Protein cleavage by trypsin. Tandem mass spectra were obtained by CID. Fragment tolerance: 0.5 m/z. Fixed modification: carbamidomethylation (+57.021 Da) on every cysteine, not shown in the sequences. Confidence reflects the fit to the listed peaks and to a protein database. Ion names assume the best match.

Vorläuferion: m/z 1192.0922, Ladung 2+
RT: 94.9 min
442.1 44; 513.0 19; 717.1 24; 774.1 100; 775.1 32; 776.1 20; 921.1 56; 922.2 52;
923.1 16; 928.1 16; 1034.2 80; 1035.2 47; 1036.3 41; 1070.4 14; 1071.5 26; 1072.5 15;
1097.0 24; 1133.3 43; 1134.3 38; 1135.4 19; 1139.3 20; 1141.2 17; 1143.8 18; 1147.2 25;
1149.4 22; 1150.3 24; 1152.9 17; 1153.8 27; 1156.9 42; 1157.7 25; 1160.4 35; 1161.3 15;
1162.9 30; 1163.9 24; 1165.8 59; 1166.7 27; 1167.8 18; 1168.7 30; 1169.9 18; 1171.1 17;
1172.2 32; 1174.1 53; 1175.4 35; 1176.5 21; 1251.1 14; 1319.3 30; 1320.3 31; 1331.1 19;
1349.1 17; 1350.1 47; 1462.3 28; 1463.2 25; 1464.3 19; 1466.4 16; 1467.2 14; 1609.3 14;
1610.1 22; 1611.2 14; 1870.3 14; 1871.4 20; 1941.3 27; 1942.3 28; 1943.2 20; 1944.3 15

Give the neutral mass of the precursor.
2382.170 Da, from (m/z − 1.00728) × 2.

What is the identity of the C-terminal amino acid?
Arginine, i.e. R.

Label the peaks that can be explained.
513.0	y5
717.1	y7 +GF
774.1	y8 +G
921.1	y9 +F
1034.2	y10 +L
1133.3	y11 +V
1319.3	y12 +W
1466.4	y13 +F
928.1	y17(2+)
1071.5	y20(2+) +AES
1462.3	b13
1609.3	b14 +F
442.1	y4 or b4
775.1	y8 13C
1035.2	y10 13C
1134.3	y11 13C
1320.3	y12 13C
1463.2	b13 13C
1467.2	y13 13C

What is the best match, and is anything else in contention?
LQAESDSGEFWVLFGGFAPIGR (very strong, 99%)

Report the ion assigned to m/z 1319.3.
The m/z 1319.3 peak is y12, meaning the last 12 residues (WVLFGGFAPIGR), charge 1+.

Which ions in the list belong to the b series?
b13 and b14.

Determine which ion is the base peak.
You are looking at y8 at m/z 774.1, which corresponds to the last 8 residues (GGFAPIGR), charge 1+.

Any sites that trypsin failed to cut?
The peptide contains none.